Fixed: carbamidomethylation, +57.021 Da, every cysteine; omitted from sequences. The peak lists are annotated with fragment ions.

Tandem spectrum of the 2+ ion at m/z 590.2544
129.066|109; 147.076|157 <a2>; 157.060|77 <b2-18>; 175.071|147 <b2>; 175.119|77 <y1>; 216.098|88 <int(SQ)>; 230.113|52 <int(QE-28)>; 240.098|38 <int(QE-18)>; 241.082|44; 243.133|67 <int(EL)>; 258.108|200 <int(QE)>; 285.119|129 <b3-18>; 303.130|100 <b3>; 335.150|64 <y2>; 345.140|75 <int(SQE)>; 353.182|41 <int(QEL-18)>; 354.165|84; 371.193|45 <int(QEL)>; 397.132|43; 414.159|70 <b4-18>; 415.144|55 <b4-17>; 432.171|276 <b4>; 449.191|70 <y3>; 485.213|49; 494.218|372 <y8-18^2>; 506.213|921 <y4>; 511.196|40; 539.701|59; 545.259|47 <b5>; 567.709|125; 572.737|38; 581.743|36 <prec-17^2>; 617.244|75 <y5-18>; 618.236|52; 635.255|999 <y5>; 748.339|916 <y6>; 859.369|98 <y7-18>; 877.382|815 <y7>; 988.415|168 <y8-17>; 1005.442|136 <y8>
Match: SSQELEGNCR - 0.99
Elemental formula: C44H74N16O20S | Monoisotopic mass: 1178.4986 Da | Mass error: -3.7 ppm | Bonds covered: 8 of 9 | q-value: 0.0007 | Protein: Integrin beta (Itgb2, A0A9K3Y824) | Measured neutral mass: 1178.494 Da | Order not fixed by the main ion series: none

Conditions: Origin (species): Rattus norvegicus. Sample conditions: material: decellularized polycaprolactone fiber reinforced biotube. The protease here was trypsin. Spectra were acquired by HCD fragmentation; the instrument was Orbitrap Fusion.